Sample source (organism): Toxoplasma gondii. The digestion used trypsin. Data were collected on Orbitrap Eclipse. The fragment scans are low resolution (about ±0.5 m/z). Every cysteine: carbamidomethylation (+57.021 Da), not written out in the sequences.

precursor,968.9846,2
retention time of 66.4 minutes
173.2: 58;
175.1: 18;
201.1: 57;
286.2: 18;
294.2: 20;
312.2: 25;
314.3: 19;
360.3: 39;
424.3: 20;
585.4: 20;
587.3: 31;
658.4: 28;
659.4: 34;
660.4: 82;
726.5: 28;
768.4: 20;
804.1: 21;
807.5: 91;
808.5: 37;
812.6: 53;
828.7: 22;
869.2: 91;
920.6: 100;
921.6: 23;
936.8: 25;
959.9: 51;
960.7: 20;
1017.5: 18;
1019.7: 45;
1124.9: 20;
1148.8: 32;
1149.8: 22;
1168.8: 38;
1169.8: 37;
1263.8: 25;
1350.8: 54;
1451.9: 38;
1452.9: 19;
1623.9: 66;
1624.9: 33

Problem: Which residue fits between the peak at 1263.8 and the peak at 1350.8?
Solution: The observed gap, 87.0, agrees with the residue mass of serine (S), 87.0.

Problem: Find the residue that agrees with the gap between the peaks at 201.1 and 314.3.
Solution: They sit 113.2 apart, and that matches leucine or isoleucine (L/I) (residue mass 113.1).

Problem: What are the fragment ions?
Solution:
ion	m/z
y1	175.1
y3	360.3
y6	660.4
y7	807.5
y8	920.6
y9	1019.7
y10	1148.8
y11	1263.8
y12	1350.8
y13	1451.9
y13^2	726.5
y15	1623.9
y15^2	812.6
y16^2	869.2
b2	201.1
b3	314.3
b6	587.3
b10	1017.5
y5-H2O	585.4
a2	173.2
a3 or y2-NH3	286.2
prec-H2O^2	959.9
y7 iso1	808.5
y8 iso1	921.6
y10 iso1	1149.8
y13 iso1	1452.9
y15 iso1	1624.9

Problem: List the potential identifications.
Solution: SLIGDTSDEVIFGQDGKR 0.99

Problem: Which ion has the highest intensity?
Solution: The peak at m/z 920.6 is the ion y8, which here means the last 8 residues (IFGQDGKR), charge 1+.

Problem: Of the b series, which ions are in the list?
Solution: b2, b3, b6 and b10.

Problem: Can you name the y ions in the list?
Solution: y1, y3, y6, y7, y8, y9, y10, y11, y12, y13, y15 and y16.

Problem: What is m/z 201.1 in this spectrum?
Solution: You are looking at b2 at m/z 201.1, which corresponds to the first 2 residues (SL), charge 1+.